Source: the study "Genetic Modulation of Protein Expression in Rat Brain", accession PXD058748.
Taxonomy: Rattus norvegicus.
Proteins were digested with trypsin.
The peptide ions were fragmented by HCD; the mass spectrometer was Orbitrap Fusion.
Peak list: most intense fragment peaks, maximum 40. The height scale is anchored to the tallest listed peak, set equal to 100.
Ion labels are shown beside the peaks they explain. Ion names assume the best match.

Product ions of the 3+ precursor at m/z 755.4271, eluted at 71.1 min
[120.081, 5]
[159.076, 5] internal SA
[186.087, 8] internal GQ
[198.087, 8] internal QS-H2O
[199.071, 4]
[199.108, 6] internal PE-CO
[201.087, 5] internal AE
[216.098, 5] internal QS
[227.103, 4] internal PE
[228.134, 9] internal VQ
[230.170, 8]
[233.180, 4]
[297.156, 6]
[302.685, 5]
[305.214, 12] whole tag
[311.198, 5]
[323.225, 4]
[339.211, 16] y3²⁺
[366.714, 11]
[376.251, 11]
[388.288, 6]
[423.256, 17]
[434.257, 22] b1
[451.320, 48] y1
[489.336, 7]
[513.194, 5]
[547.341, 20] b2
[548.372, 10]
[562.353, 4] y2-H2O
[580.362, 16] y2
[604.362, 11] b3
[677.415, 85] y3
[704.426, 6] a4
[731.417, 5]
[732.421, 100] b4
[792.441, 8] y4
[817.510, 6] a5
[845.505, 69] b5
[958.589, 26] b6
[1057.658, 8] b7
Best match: [+304.2071]-EIGQLIVQSAEDPEK[+304.2071] [99%]
Molecular formula: C87[13C]14H168N20[15N]4O33
Monoisotopic mass: 2263.2557 Da
Mass error: +1.7 ppm
Explained intensity: 82%
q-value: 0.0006
Residues whose order the peaks leave open: Q8-E11